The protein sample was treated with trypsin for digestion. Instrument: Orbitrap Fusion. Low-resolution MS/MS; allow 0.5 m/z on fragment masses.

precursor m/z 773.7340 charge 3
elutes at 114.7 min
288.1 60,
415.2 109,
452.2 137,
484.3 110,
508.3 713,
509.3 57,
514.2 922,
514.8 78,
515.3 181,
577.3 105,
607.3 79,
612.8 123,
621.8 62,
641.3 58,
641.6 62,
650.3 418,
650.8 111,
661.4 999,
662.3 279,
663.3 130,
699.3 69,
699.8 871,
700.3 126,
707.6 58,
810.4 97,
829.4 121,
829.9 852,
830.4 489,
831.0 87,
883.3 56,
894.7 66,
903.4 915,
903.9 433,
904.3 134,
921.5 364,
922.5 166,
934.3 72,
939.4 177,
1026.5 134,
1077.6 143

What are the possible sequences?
{"(tmtpro)-AASEFESSEGVFLFPELR": "99%"}

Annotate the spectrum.
y5 = 661.4; y4 = 514.2; b14^2 = 903.4; b11^2 = 699.8; b13^2 = 829.9; b10^2 = 650.3; y7 = 921.5; y5 isotope = 662.3; b6 = 939.4; y7 isotope = 922.5; y9 = 1077.6; b7 = 1026.5; b9-H2O^2 = 612.8; y14^2 = 829.4; b5 = 810.4; b9^2 = 621.8; y2 = 288.1; b10-H2O^2 = 641.3

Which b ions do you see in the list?
b5, b6, b7, b9, b10, b11, b13 and b14.

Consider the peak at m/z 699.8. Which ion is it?
That's b11^2 at m/z 699.8, in other words the first 11 residues (AASEFESSEGV), charge 2+.

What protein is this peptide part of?
Beta-catenin-interacting protein 1 (CLSTN1, F7HLC1), residues 743 to 760 (not unique: other genes encoding it, 1).

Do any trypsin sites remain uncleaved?
No site was missed.